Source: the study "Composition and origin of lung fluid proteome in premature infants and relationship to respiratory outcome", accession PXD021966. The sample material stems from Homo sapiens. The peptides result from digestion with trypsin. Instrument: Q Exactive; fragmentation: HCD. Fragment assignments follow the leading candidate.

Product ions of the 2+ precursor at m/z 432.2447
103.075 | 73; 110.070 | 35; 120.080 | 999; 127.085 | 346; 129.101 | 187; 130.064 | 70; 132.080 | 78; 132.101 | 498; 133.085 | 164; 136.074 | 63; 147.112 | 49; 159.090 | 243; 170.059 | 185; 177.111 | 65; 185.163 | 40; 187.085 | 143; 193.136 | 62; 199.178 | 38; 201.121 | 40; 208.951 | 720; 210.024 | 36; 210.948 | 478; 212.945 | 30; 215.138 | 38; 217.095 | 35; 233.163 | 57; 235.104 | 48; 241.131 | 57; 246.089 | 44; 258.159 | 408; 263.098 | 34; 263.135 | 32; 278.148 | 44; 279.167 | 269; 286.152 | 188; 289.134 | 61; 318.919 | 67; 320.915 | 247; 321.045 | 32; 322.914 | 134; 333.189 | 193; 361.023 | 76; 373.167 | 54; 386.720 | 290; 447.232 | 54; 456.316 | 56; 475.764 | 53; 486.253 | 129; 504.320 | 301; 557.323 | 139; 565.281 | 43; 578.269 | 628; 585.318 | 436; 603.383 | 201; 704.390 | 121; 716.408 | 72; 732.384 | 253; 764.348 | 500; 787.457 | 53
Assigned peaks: y1 +I (132.10), y2 +F (279.17), b3 +KED (373.17), b4 +L (486.25), b5 +V (585.32), b6 +F (732.38), a5 (557.32), a6 (704.39), imm. F (120.08)
Likeliest peptide: KEDLVFI
Confidence in the match: probable
Mods: none | Molecular formula: C41H66N8O12 | Calculated monoisotopic mass: 862.4800 Da | Error: -6.0 ppm | Backbone bonds with an ion: 4 of 6 | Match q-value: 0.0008 | Observed mass: 862.475 Da | Specificity: one end was not made by the enzyme | Residues whose order the peaks leave open: K1-D3